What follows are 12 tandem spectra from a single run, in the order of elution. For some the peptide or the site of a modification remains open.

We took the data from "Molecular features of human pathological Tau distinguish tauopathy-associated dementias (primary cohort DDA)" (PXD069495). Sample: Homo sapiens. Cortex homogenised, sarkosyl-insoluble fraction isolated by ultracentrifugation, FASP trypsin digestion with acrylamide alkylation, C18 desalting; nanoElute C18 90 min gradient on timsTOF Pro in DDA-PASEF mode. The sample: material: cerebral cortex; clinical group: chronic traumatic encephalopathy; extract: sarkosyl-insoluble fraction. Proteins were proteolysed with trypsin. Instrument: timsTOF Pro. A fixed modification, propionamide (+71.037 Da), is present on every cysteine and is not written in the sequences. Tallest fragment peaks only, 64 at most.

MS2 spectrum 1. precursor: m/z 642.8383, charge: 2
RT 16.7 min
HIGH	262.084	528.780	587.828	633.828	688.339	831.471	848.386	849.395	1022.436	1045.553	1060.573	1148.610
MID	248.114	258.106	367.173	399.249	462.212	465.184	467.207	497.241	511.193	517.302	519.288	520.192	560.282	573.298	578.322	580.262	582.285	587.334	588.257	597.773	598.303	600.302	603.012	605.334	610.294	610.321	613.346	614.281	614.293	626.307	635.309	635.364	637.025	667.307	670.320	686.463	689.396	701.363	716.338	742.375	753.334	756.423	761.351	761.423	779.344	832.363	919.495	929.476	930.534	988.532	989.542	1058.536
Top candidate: HSAASAAAVAVSSR (prob. 99%)
Annotated peaks: b4 at 367.173, y5 at 519.288, precursor-H2O^2+ at 633.828, b8 at 667.307, y7 at 689.396, y9 at 831.471, y11 at 989.542, y12 at 1060.573

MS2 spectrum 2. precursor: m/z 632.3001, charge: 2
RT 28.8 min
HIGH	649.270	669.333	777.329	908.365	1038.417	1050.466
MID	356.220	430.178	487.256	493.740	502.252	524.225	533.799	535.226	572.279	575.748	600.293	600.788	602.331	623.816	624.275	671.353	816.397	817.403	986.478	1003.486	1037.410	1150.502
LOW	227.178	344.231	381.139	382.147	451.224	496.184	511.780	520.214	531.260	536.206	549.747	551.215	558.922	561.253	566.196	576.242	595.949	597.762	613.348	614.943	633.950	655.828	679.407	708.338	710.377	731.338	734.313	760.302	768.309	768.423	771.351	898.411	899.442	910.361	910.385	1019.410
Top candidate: ILEMQNCEGR (prob. 99%)
Annotated peaks: b2 at 227.178, b3 at 356.220, b4 at 487.256, y4 at 535.226, y9^2+ at 575.748, y5 at 649.270, y6-NH3 at 760.302, y6 at 777.329, y7 at 908.365, y8-H2O at 1019.410, y8 at 1037.410, y9 at 1150.502

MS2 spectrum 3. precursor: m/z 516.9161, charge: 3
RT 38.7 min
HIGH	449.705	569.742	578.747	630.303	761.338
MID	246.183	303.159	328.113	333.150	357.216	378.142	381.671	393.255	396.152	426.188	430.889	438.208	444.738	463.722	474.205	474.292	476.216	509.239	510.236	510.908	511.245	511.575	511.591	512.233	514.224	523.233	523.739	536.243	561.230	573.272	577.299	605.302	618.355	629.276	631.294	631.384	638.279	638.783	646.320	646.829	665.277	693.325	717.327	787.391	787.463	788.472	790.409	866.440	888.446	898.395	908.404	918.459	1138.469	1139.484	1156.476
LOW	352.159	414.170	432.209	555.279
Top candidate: EEHMRPFNDFVK (prob. 90%)
Annotated peaks: y2 at 246.183, b5-H2O^2+ at 333.150, b3-H2O at 378.142, b6-H2O^2+ at 381.671, y3 at 393.255, b3 at 396.152, y10^3+ at 430.889, internal NDFV at 476.216, precursor-H2O^3+ at 510.908, precursor-NH3^3+ at 511.245, precursor-NH3^3+ iso1 at 511.575, b8-H2O^2+ at 512.233, b9-H2O^2+ at 569.742, y9^2+ at 577.299, b9^2+ at 578.747, y5-NH3 at 605.302, b5-H2O at 665.277, y7 at 866.440, b9-H2O at 1138.469, b9 at 1156.476

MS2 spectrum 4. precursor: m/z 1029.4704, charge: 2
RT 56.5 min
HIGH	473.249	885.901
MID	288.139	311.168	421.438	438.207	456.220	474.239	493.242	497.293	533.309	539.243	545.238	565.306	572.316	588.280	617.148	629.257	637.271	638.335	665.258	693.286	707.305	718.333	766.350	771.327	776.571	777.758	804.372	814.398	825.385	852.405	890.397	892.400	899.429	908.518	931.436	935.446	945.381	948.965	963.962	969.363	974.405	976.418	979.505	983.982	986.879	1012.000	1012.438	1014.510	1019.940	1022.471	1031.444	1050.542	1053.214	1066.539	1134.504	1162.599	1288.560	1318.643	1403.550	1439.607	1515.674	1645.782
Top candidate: CIPASLDAYYSSQDPNSR (prob. 90%)
Annotated peaks: b2 at 288.139, y4 at 473.249, y5 at 588.280, b6-H2O at 638.335, y12-NH3^2+ at 693.286, y16^2+ at 885.901, y8 at 890.397, y13 at 1515.674

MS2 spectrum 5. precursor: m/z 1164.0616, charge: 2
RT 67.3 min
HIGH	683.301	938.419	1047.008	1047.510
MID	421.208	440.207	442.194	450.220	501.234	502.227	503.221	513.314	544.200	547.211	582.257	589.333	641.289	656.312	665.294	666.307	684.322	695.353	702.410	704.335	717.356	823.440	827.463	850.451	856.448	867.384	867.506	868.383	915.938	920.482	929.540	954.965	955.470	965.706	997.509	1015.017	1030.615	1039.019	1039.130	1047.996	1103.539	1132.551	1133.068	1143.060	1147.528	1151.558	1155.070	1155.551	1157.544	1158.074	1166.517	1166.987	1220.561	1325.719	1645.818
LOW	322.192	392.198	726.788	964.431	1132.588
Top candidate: YAPSYTPSAPM[+15.9949]DTNLLSNIQK (prob. 90%)
Annotated peaks: b5 at 582.257, y5 at 589.333, b6-H2O at 665.294, b6 at 683.301, y12^2+ at 695.353, y6 at 702.410, b8 at 867.384, y8 at 929.540, b9 at 938.419, y17^2+ at 954.965, y17^2+ iso1 at 955.470, y19-CH4SO^2+ at 1015.017, y19^2+ at 1047.008, y19^2+ iso1 at 1047.510, precursor-NH3^2+ at 1155.551

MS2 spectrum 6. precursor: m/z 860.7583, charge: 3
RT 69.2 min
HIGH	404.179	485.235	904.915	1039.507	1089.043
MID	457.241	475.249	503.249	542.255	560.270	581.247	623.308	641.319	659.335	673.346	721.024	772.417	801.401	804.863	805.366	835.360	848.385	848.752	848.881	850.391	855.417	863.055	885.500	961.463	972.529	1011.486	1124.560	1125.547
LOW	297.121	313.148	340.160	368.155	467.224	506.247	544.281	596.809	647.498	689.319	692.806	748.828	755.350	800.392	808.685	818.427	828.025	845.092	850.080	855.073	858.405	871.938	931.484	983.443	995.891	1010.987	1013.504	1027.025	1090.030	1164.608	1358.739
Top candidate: SGSTAVGVLISPQHTYFINCGDSR (prob. 90%)
Annotated peaks: internal SPQ at 313.148, b5 at 404.179, a6 at 475.249, b6-H2O at 485.235, b6 at 503.249, b7-H2O at 542.255, b7 at 560.270, b8-H2O at 641.319, b8 at 659.335, b9 at 772.417, y13^2+ at 804.863, y7 at 835.360, y14^2+ at 848.385, y14^2+ iso1 at 848.881, precursor-NH3^3+ at 855.073, b10 at 885.500, y15^2+ at 904.915, y16^2+ at 961.463, b11 at 972.529, y17^2+ at 1010.987, y17^2+ iso1 at 1011.486, y18^2+ at 1039.507, y19^2+ at 1089.043, y20^2+ at 1124.560

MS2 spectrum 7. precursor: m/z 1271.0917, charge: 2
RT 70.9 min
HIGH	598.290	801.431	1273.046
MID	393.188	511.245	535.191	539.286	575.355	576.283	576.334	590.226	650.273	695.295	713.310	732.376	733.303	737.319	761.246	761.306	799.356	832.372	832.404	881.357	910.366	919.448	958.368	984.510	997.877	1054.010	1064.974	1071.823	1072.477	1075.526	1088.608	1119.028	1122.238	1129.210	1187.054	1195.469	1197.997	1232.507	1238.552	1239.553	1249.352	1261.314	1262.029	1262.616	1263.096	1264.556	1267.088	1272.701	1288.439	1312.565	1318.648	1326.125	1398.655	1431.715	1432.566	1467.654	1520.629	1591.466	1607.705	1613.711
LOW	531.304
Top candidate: LGPQDSDPTEANLESADPELCIR (prob. 60%)
Annotated peaks: b5 at 511.245, b6 at 598.290, b7-H2O at 695.295, b7 at 713.310, y6 at 801.431, y19-NH3^2+ at 1064.974, b14 at 1467.654, b16-H2O at 1607.705

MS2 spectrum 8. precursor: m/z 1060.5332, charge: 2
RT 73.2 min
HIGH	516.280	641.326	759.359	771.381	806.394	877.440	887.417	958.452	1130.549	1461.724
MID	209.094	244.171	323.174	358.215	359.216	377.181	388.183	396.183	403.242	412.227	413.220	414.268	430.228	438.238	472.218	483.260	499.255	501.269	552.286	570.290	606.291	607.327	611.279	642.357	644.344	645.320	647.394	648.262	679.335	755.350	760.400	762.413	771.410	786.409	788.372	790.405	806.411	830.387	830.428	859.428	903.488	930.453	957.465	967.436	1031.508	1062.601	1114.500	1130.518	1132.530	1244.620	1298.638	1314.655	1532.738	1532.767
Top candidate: SALSAASAFAIATAGANEGTPNK (prob. 99%)
Annotated peaks: y3 at 358.215, internal ASAF at 377.181, b5-H2O at 412.227, b5 at 430.228, b6-H2O at 483.260, y5-NH3 at 499.255, b6 at 501.269, y5 at 516.280, b7-H2O at 570.290, b8-H2O at 641.326, y6 at 645.320, y7 at 759.359, b9 at 806.411, y8 at 830.387, b10-H2O at 859.428, b10 at 877.440, y9 at 887.417, y10 at 958.452, y12 at 1130.549, y14 at 1314.655, y15 at 1461.724, y16 at 1532.767

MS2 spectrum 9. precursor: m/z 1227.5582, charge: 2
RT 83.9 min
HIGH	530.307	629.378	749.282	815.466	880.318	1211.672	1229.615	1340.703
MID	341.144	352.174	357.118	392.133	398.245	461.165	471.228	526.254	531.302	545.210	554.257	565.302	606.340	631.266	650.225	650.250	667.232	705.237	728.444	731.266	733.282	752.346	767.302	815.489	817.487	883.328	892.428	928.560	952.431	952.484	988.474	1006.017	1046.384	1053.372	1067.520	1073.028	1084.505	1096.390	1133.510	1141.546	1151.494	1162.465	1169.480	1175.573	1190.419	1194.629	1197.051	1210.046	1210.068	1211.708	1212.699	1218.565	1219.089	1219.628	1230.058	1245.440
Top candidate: [+42.0106]-MNSSTSTM[+15.9949]SEEPDALSVVNQLR (prob. 90%)
Annotated peaks: b3-H2O at 357.118, y4 at 530.307, b5-H2O at 545.210, y11^2+ at 606.340, y5 at 629.378, b6 at 650.250, y6 at 728.444, b7-H2O at 733.282, y7 at 815.466, b8-H2O at 880.318, y8 at 928.560, y18-NH3^2+ at 988.474, b10-H2O at 1096.390, y11-NH3 at 1194.629, y11 at 1211.672, precursor-H2O^2+ at 1218.565, y12 at 1340.703

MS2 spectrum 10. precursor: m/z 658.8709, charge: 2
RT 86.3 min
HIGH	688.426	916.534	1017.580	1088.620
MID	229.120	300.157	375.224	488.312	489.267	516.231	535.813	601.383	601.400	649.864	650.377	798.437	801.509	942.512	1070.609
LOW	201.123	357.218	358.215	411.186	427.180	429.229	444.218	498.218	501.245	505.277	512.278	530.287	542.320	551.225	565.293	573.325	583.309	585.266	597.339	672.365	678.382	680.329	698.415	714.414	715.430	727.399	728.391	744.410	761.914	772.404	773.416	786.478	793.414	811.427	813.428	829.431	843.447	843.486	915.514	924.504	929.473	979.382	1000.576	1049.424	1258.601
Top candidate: DLATDLSLIEVK (prob. 99%)
Annotated peaks: a2 at 201.123, b2 at 229.120, b3 at 300.157, y3-H2O at 357.218, y3 at 375.224, y4 at 488.312, b5-H2O at 498.218, b5 at 516.231, y10-H2O^2+ at 535.813, y5 at 601.400, precursor-H2O^2+ at 649.864, y6 at 688.426, y7 at 801.509, b8-H2O at 811.427, b8 at 829.431, y8 at 916.534, b9-H2O at 924.504, b9 at 942.512, y9 at 1017.580, y10-H2O at 1070.609, y10 at 1088.620
Probably mixed in: KIEDLGAAMEEALILDNK (3+), giving y4 at 489.267, b7 at 727.399, y7 at 786.478, b8 at 798.437, y8 at 915.514, b9 at 929.473, b12 at 1258.601

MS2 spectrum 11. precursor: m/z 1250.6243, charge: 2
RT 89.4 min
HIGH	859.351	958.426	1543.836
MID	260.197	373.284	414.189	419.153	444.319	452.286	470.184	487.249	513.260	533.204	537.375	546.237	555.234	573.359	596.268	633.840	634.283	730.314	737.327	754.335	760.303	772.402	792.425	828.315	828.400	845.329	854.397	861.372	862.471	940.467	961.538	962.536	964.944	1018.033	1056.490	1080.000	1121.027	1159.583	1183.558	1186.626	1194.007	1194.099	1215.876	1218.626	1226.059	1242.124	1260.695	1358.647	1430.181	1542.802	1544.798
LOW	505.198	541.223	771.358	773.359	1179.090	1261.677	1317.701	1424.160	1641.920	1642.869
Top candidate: NAIDDGCVVPGAGAVEVAM[+15.9949]AEALIK (prob. 90%)
Annotated peaks: y2 at 260.197, y3 at 373.284, y4 at 444.319, y5 at 573.359, b7 at 760.303, b8 at 859.351, y8 at 862.471, b9 at 958.426, y9 at 961.538, b12 at 1183.558, precursor-CH4SO^2+ at 1218.626, precursor-NH3^2+ at 1242.124, y12 at 1260.695, y13 at 1317.701, y16 at 1542.802, y17 at 1641.920

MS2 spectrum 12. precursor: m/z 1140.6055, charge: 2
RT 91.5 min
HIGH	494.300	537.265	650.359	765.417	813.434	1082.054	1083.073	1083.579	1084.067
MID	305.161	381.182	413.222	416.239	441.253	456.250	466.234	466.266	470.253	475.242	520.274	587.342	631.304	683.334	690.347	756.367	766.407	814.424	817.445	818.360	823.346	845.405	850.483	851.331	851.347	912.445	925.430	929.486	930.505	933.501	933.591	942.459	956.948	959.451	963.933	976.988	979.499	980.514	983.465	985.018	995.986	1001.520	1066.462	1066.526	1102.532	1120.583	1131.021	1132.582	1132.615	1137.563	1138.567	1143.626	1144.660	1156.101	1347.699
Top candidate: NPLFDHAALSAPLPAPSSPPALP (prob. 90%)
Annotated peaks: y5 at 494.300, internal PAPSSP at 537.265, y8 at 765.417, y10 at 933.501, b9 at 979.499, b10 at 1066.526, b22^2+ at 1083.073, y22^2+ at 1083.579, b11 at 1137.563, y12 at 1143.626, b13 at 1347.699